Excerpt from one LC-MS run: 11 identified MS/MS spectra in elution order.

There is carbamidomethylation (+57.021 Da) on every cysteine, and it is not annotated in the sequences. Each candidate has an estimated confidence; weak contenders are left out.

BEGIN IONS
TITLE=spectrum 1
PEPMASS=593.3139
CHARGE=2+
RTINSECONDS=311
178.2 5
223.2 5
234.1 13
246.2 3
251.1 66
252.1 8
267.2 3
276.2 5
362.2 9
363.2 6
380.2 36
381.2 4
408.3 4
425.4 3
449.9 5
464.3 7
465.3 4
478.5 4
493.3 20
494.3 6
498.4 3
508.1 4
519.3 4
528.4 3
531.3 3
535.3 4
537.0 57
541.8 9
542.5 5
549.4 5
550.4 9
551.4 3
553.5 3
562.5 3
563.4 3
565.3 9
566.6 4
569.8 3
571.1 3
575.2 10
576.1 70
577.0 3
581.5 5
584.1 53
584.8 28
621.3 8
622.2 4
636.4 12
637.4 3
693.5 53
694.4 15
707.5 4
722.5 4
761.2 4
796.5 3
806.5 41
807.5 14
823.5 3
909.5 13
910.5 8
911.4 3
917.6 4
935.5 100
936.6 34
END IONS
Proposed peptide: LHELGATTSTR - firm, 99%
Mods: none
Precursor error: -1.4 ppm
Source protein: RNA editing associated helicase 2 (REH2, Q581T1)
Measured neutral mass: 1184.613 Da
Assignments:
ion	m/z
y2 +TR	276.2
y4 +TS	464.3
y5 +T	565.3
y6 +A	636.4
y7 +G	693.5
y8 +L	806.5
y9 +E	935.5
y10^2 +H	537.0
b2 +LH	251.1
b3 +E	380.2
b4 +L	493.3
b5 +G	550.4
b6 +A	621.3
b7 +T	722.5
b8 +T	823.5
y9-18	917.6
b3-18	362.2
a2	223.2
p-18^2	584.1
b3 M+1	381.2
b4 M+1	494.3
b5 M+1	551.4
b6 M+1	622.2
y6 M+1	637.4
y7 M+1	694.4
y8 M+1	807.5
y9 M+1	936.6

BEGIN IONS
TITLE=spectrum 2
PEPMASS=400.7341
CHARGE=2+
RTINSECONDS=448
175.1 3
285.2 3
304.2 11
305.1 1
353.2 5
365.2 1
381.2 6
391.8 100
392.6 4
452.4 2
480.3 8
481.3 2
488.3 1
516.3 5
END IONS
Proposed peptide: QGVLVER - firm, 99%
Mods: none
Precursor error: -1.9 ppm
Source protein: AMP-dependent synthetase/ligase domain-containing protein (Tb06.4M18.120, Q584V5)
Measured neutral mass: 799.454 Da
Assignments:
ion	m/z
y1 +R	175.1
y2 +E	304.2
y4 +LV	516.3
b3 +QGV	285.2
b4-17	381.2
b5-17	480.3
p-18^2	391.8
b5-17 M+1	481.3

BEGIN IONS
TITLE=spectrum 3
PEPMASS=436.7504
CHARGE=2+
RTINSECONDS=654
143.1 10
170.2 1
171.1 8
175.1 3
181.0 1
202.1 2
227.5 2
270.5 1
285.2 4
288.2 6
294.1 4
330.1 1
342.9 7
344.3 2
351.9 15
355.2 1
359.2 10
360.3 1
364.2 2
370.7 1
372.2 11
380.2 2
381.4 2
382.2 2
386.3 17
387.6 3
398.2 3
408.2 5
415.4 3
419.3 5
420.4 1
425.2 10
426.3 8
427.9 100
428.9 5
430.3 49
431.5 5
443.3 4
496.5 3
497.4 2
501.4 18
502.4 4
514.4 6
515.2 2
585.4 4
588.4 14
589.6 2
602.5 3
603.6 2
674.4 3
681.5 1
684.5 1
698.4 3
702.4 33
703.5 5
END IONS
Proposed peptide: GLNSAAALR - firm, 99%
Mods: none
Precursor error: -1.5 ppm
Source protein: Rhodanese domain-containing protein (Tb09.160.5050, Q38EP7)
Measured neutral mass: 871.486 Da
Assignments:
ion	m/z
y1 +R	175.1
y2 +L	288.2
y3 +A	359.2
y4 +A	430.3
y5 +A	501.4
y6 +S	588.4
y7 +N	702.4
y7^2	351.9
b2 +GL	171.1
b3 +N	285.2
b4 +S	372.2
b5 +A	443.3
b6 +A	514.4
b7 +A	585.4
b8 +L	698.4
b5-18	425.2
a2	143.1
a4	344.3
p-18^2	427.9
y3 M+1	360.3
y4 M+1	431.5
y5 M+1	502.4
b6 M+1	515.2
y7 M+1	703.5

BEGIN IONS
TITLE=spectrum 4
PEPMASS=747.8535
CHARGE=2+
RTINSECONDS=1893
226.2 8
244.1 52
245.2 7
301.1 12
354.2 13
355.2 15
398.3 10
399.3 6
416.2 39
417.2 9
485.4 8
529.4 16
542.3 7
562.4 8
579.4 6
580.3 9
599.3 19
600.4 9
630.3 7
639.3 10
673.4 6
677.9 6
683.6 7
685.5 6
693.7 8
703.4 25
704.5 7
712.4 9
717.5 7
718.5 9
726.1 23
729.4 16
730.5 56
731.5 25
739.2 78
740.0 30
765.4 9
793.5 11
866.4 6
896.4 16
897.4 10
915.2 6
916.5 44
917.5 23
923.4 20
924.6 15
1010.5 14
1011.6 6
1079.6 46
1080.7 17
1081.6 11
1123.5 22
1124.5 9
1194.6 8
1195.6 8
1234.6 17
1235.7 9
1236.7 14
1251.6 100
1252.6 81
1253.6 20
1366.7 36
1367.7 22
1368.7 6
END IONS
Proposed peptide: KGDDYWMNLQPK - firm, 99%
Mods: none
Precursor error: -3.2 ppm
Source protein: 30S Ribosomal protein S17, putative (Tb09.211.2580, Q38DP8)
Measured neutral mass: 1493.692 Da
Assignments:
ion	m/z
y2 +PK	244.1
y4 +LQ	485.4
y5 +N	599.3
y6 +M	730.5
y7 +W	916.5
y8 +Y	1079.6
y9 +D	1194.6
y11 +GD	1366.7
b3 +KGD	301.1
b4 +D	416.2
b5 +Y	579.4
b6 +W	765.4
b7 +M	896.4
b8 +N	1010.5
b9 +L	1123.5
b10 +Q	1251.6
y2-18	226.2
y3-18	354.2
y3-17	355.2
y6-18	712.4
b4-18	398.3
b10-17	1234.6
p-18^2	739.2
b4 M+1	417.2
y5 M+1	600.4
y6 M+1	731.5
b7 M+1	897.4
y7 M+1	917.5
b8 M+1	1011.6
y8 M+1	1080.7
b9 M+1	1124.5
y9 M+1	1195.6
b10-17 M+1	1235.7
b10 M+1	1252.6
y11 M+1	1367.7

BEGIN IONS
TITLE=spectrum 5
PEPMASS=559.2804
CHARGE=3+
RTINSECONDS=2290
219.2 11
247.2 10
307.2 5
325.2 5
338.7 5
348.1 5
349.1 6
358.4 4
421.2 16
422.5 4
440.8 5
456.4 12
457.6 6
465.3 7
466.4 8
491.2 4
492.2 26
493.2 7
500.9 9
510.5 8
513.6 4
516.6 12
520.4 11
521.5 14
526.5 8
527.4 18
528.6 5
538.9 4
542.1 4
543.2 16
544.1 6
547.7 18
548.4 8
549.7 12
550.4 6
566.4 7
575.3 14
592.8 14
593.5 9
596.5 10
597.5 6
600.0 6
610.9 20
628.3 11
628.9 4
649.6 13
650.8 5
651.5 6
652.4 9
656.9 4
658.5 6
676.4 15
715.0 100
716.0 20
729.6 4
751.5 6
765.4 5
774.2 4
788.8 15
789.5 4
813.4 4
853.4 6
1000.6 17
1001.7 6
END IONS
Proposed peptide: AGPVMAPATGFIAANCK - firm, 99%
Mods: only the fixed ones
Precursor error: -1.7 ppm
Source protein: Uncharacterized protein (Tb08.5H5.480, Q57UJ2)
Measured neutral mass: 1674.819 Da
Assignments:
ion	m/z
y3 +NCK	421.2
y4 +A	492.2
y6 +IA	676.4
y8^2 +GF	440.8
y11^2 +PAT	575.3
y12^2 +A	610.9
b4	325.2
b5 +M	456.4
b6 +A	527.4
b10	853.4
b11 +F	1000.6
b11^2	500.9
b13^2 +IA	592.8
b14^2 +A	628.3
b12-18^2	548.4
y4 M+1	493.2
b11 M+1	1001.7

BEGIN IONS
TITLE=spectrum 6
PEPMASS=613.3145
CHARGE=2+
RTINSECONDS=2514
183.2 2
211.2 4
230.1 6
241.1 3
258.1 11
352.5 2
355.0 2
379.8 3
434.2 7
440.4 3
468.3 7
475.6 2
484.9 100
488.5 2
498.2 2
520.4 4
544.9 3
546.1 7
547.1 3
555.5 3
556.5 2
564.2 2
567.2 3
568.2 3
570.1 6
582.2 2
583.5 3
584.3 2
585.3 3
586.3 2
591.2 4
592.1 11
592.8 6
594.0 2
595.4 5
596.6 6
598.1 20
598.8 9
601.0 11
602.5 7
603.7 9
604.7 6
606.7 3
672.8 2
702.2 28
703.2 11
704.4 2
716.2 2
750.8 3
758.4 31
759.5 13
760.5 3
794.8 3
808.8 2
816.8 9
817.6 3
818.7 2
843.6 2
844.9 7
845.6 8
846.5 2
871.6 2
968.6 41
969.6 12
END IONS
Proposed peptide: WAPLPDELER - firm, 99%
Mods: none
Precursor error: +0.5 ppm
Source protein: RNA editing associated helicase 2 (REH2, Q581T1)
Measured neutral mass: 1224.614 Da
Assignments:
ion	m/z
y6	758.4
y8 +PL	968.6
y8^2	484.9
b2 +WA	258.1
b4 +PL	468.3
a2	230.1
a4	440.4
y6 M+1	759.5
y8 M+1	969.6

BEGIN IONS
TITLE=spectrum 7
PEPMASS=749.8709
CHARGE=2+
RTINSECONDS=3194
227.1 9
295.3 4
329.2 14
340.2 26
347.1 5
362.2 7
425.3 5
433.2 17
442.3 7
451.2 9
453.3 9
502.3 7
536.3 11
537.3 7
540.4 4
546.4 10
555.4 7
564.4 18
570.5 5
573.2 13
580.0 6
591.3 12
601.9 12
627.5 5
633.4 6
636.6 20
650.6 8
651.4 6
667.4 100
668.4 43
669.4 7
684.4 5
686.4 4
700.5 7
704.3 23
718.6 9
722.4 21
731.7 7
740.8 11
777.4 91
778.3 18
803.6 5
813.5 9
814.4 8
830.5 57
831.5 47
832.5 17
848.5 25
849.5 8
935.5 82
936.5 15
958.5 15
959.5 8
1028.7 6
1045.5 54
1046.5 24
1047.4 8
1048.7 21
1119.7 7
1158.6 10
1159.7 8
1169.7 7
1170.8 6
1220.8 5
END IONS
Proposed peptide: MFTAISAPFSVDGR - firm, 99%
Mods: none
Precursor error: -0.9 ppm
Source protein: Uncharacterized protein (Tb11.55.0016, Q386Z1)
Measured neutral mass: 1497.727 Da
Assignments:
ion	m/z
y3 +DGR	347.1
y7	777.4
y8 +A	848.5
y9 +S	935.5
y10 +I	1048.7
y11 +A	1119.7
y12 +T	1220.8
y13^2 +F	684.4
b4	451.2
b5 +I	564.4
b6 +S	651.4
b7 +A	722.4
y3-18	329.2
y12-18^2	601.9
b3-18	362.2
b4-18	433.2
b5-18	546.4
b6-18	633.4
b7-18	704.3
a5	536.3
p-18^2	740.8
y7 M+1	778.3
y8 M+1	849.5
y9 M+1	936.5

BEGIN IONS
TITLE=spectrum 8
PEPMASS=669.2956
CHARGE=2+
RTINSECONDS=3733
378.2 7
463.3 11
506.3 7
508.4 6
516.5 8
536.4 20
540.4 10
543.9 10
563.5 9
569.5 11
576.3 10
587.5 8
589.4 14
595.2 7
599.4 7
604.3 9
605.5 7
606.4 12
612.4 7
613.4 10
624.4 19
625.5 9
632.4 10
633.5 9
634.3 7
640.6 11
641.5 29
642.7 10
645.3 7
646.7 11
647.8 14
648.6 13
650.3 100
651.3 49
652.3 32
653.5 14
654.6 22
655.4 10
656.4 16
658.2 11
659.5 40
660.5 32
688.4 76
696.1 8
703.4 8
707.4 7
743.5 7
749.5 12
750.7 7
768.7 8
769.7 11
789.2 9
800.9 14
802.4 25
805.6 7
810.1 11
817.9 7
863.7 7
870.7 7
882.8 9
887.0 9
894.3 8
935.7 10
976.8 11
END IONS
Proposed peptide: AEMAWVNPDGTF - good, 90%
Mods: none
Precursor error: +0.6 ppm
Source protein: Uncharacterized protein (Tb06.3D8.320, Q583U2)
Measured neutral mass: 1336.577 Da
Assignments:
ion	m/z
y5	536.4
y6 +N	650.3
y7 +V	749.5
y8 +W	935.7
b5	589.4
b6 +V	688.4
b7 +N	802.4
y6-18	632.4
y6 M+1	651.3

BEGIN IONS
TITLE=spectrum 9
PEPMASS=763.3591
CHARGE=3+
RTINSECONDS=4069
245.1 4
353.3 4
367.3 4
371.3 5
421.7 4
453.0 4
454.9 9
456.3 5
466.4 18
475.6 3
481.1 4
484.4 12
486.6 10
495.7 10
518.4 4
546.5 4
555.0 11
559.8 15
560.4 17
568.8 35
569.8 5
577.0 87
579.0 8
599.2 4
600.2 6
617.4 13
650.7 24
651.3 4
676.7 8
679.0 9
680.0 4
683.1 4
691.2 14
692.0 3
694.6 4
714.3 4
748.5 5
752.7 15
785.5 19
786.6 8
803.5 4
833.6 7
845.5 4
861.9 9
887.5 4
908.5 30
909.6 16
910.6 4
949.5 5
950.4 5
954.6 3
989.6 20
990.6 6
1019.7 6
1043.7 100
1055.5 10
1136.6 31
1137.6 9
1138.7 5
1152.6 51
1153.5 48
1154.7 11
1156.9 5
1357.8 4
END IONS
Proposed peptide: DGRGNVSVFGFPFPDESFEGK - good, 90%
Mods: none
Precursor error: +0.4 ppm
Source protein: Peptidyl-prolyl cis-trans isomerase (Tb07.28B13.640, Q57WF8)
Measured neutral mass: 2287.055 Da
Assignments:
ion	m/z
y8	908.5
y8^2	454.9
y9 +F	1055.5
y10 +P	1152.6
y10^2	577.0
y11^2 +F	650.7
y12^2 +G	679.0
y13^2 +F	752.7
y15^2 +SV	845.5
b8	785.5
b10 +FG	989.6
b10^2	495.7
b11 +F	1136.6
b11^2	568.8
b12^2 +P	617.4
b13^2 +F	691.2
b11-18^2	559.8
b10-18^2 or b10-17^2	486.6
b8 M+1	786.6
y8 M+1	909.6
b10 M+1	990.6
b11 M+1	1137.6

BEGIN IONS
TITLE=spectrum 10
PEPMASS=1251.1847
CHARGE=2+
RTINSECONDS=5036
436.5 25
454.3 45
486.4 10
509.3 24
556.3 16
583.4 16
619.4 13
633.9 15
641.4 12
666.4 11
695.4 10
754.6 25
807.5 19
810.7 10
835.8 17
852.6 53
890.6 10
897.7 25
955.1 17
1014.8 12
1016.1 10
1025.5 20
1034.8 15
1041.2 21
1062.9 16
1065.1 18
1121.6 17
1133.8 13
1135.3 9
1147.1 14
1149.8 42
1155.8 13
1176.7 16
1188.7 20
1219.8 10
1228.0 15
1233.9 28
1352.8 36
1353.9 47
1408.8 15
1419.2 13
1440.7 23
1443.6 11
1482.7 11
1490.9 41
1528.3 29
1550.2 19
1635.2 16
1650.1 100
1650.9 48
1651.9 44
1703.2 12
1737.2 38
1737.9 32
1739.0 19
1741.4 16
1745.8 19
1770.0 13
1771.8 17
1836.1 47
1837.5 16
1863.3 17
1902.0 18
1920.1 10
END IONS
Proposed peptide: KLLVPDVSPLSPTAESLLSMFEK - good, 90%
Mods: none
Precursor error: +2.0 ppm
Source protein: Uncharacterized protein (Tb11.47.0024, Q387C7)
Measured neutral mass: 2500.355 Da
Assignments:
ion	m/z
y5	641.4
y6 +L	754.6
y12	1352.8
y15 +PLS	1650.1
y16 +S	1737.2
y17 +V	1836.1
b4	454.3
b6 +PD	666.4
b8 +VS	852.6
b10 +PL	1062.9
b11 +S	1149.8
b16	1635.2
b4-18	436.5
a10	1034.8

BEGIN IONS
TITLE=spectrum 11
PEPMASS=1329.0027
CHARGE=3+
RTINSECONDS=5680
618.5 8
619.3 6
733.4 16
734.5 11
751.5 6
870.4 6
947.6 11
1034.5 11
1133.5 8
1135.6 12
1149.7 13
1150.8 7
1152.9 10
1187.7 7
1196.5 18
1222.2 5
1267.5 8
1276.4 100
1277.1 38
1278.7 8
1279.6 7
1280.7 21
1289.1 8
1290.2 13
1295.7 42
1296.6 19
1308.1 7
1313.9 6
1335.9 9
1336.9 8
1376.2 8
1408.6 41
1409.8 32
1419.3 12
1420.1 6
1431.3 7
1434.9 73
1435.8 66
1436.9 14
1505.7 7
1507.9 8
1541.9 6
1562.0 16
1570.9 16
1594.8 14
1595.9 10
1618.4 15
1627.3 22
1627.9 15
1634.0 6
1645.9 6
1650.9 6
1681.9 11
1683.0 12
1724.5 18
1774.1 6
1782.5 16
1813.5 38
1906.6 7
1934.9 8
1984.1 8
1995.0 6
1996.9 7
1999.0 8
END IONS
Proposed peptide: LAVVRPDLVGEWVPELNDSDVSSVLCTSTIDAWWR - good, 90%
Mods: only the fixed ones
Precursor error: +3.4 ppm
Source protein: Treble clef zinc finger domain-containing protein (TB927.1.1730, Q4GZ46)
Measured neutral mass: 3983.986 Da
Assignments:
ion	m/z
y5	733.4
y7 +TI	947.6
y8 +S	1034.5
y9 +T	1135.6
y10 +C	1295.7
y11 +L	1408.6
y12 +V	1507.9
y13 +S	1594.8
y14 +S	1681.9
y22^2	1276.4
b7	751.5
b11	1149.7
b13 +WV	1434.9
b16 +PEL	1774.1
b21^2	1152.9
b22^2 +S	1196.5
b24^2 +SV	1289.1
b30^2	1627.3
y10-17	1278.7
b11 M+1	1150.8
y10-17 M+1	1279.6
y10 M+1	1296.6
y11 M+1	1409.8
b13 M+1	1435.8
y13 M+1	1595.9
y14 M+1	1683.0

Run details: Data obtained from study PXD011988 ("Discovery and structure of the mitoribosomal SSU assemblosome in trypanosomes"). The biological source of the sample is Trypanosoma brucei brucei TREU927. Affinity-purified small subunit assembly intermediate of the Trypanosoma brucei mitochondrial ribosome was analysed by LC-MS/MS to inventory mitoribosomal proteins and maturation factors. The inventory supported a cryo-EM structure. No comparison groups are designed. Recorded for this sample: strain: TREU927; material: affinity-purified mitoribosomal small subunit assembly intermediate. Digestion: trypsin. Tandem mass spectra were obtained on LTQ Orbitrap Elite. Expect fragment mass errors of up to 0.5 m/z.